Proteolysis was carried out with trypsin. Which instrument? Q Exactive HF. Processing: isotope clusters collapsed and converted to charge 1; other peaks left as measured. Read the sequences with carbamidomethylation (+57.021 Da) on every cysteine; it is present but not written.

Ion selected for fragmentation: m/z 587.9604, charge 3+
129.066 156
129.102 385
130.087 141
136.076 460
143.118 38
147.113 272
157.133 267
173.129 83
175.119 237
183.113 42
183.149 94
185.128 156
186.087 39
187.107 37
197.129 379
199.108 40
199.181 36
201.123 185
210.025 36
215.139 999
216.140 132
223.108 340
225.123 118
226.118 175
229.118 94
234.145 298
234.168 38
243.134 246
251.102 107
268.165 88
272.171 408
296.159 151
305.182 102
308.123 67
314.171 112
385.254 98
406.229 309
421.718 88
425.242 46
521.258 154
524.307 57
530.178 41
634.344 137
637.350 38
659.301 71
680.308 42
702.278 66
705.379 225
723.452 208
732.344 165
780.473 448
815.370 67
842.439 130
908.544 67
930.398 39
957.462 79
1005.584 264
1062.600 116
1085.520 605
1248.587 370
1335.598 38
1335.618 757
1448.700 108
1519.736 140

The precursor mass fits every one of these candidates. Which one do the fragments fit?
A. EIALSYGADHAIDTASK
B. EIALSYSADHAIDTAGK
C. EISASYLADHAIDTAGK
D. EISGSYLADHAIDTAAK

Answer: A
Tally of matched b and y ions: 17 for A, 8 for B, 3 for C and 3 for D.

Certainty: 0.99
Ion assignments: 147.11 (y1+), 234.15 (y2+), 305.18 (y3+), 406.23 (y4+), 521.26 (y5+), 634.34 (y6+), 705.38 (y7+), 842.44 (y8+), 421.72 (y8++), 957.46 (y9+), 1085.52 (y11+), 1248.59 (y12+), 1335.62 (y13+), 1448.70 (y14+), 1519.74 (y15+), 243.13 (b2+), 314.17 (b3+), 129.10 (y1-H2O+), 130.09 (y1-NH3+), 659.30 (y13-H2O++), 225.12 (b2-H2O+), 296.16 (b3-H2O+), 215.14 (a2+), 129.07 (int. GA), 157.13 (int. IA-CO), 173.13 (int. LS-CO), 183.11 (int. LS-H2O), 185.13 (int. IA), 201.12 (int. LS), 223.11 (int. SY-CO), 229.12 (int. ID), 251.10 (int. SY), 308.12 (int. SYG), 136.08 (Imm-Y)